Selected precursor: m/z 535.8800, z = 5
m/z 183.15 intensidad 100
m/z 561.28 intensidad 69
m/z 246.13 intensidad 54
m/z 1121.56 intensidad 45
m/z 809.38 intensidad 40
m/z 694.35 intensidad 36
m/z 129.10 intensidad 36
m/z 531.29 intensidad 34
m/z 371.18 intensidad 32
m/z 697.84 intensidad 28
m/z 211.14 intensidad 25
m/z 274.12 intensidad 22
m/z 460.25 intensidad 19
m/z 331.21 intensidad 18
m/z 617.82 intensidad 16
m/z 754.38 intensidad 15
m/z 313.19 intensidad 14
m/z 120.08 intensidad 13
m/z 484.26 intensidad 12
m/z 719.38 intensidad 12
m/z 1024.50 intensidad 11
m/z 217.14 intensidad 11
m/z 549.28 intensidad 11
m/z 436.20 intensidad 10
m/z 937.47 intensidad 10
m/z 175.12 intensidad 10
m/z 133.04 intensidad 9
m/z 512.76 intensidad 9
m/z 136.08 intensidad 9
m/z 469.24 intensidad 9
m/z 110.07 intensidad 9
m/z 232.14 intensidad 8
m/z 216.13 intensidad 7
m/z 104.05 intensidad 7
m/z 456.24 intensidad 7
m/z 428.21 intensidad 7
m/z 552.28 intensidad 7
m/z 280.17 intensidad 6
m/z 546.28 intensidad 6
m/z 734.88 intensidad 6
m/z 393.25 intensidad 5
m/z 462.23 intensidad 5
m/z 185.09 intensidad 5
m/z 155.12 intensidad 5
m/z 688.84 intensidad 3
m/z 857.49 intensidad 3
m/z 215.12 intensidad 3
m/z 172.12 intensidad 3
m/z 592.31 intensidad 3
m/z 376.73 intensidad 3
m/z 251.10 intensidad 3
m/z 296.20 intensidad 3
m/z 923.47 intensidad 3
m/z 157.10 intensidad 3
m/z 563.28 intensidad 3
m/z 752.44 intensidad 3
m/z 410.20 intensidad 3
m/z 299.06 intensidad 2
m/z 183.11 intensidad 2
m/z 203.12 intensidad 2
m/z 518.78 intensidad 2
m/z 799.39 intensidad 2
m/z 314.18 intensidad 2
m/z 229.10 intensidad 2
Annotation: no assignments
Best match: no confident match

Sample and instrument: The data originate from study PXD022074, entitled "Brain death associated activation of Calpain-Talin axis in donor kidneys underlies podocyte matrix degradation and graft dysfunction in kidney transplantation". Sample species: Homo sapiens. Experimental condition: run type: fraction series; material: kidney cortex biopsy, pooled; fraction: gel slice 15. Peptides were produced with trypsin as the protease. The mass spectrometer used for acquisition was Q Exactive HF.